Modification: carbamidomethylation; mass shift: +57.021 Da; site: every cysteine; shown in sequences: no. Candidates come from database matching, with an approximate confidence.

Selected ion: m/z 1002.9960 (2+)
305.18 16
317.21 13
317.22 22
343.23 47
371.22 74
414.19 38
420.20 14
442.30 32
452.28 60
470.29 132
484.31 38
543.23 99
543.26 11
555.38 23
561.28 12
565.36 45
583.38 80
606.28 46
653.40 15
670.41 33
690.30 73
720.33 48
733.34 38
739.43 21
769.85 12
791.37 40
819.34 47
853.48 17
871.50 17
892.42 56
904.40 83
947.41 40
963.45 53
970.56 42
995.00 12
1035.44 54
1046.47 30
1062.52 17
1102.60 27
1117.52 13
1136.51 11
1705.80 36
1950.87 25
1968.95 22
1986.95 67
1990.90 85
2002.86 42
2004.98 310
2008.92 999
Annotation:
  317.22 y(3)
  561.28 y(5)
  733.34 y(7)
  904.40 y(9)
  1035.44 y(10)
  1705.80 y(17)
  371.22 b(4)
  470.29 b(5)
  583.38 b(6)
  670.41 b(7)
  871.50 b(9)
  970.56 b(10)
  452.28 b(5)-H2O
  565.36 b(6)-H2O
  739.43 b(8)-H2O
  853.48 b(9)-H2O
  343.23 a(4)
  442.30 a(5)
  555.38 a(6)
  2004.98 parent
Peptide call: VTVAVISSNVMGNGDDELGK
Confidence: 0.99
Other candidates: nothing close
Chemical formula: C83H141N23O32S | Calculated mass: 2003.9834 Da | Precursor error: -3.0 ppm | Share of listed intensity explained: 37% | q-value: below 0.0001 | Residues the ladder does not order: V1-V3, S8-N9, G12-N13, G14-D15, D16-E17, L18-K20

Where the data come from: The digesting enzyme was trypsin.